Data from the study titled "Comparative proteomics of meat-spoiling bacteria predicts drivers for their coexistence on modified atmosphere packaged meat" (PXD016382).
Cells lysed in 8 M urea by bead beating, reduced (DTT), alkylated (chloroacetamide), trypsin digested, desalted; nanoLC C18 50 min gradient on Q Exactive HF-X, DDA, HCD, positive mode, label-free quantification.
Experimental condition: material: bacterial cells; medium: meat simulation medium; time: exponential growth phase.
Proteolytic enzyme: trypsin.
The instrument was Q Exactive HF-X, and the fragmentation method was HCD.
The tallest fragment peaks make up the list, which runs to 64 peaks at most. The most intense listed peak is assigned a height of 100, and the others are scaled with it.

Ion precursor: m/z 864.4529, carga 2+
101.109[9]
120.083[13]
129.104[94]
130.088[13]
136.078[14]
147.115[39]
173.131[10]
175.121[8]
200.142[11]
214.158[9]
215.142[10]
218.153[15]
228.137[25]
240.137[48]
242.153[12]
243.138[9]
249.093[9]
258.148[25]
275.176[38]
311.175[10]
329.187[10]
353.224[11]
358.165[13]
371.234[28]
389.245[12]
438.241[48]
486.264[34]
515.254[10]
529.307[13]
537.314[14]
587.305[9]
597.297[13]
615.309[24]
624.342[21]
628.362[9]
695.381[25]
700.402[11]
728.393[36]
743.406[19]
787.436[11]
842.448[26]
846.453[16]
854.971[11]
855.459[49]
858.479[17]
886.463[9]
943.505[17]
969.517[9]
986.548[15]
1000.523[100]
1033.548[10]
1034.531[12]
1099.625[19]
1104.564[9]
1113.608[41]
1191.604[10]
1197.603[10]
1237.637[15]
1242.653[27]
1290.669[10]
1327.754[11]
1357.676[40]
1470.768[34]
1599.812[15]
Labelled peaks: y1 +K (147.115) | y2 +A (218.153) | y3 +G (275.176) | y4 +Y (438.241) | y5 +V (537.314) | y6 +S (624.342) | y7 +A (695.381) | y8 +F (842.448) | y9 +T (943.505) | y10 +G (1000.523) | y11 +L (1113.608) | y12 +E (1242.653) | y13 +D (1357.676) | y14 +I (1470.768) | y15 +E (1599.812) | b2 +KE (258.148) | b3 +I (371.234) | b4 +D (486.264) | b5 +E (615.309) | b6 +L (728.393) | b8 +GT (886.463) | b10 +FA (1104.564) | b11 +S (1191.604) | b12 +V (1290.669) | y1-H2O (129.104) | y1-NH3 (130.088) | y2-H2O (200.142) | b2-H2O (240.137) | b3-H2O (353.224) | b5-H2O (597.297) | b11-H2O(2+) (587.305) | a1 (101.109) | precursor-H2O(2+) (855.459) | int. EI-CO (215.142) | int. EI (243.138) | int. EID (358.165) | imm. F (120.083) | imm. Y (136.078)
Top hit: KEIDELGTFASVYGAK
P(correct): 90%
PTMs: none
Elemental formula: C78H122N18O26
Monoisotopic mass: 1726.8778 Da
Precursor mass error: +7.8 ppm
Bond coverage: 15 of 15
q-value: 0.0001
Source protein: Aspartate--tRNA(Asp/Asn) ligase (aspS, A0AAW9K0X2)
Protein positions: 338-353
Protein's organism: Carnobacterium maltaromaticum
Neutral mass: 1726.891 Da
Stretches of unproven order: none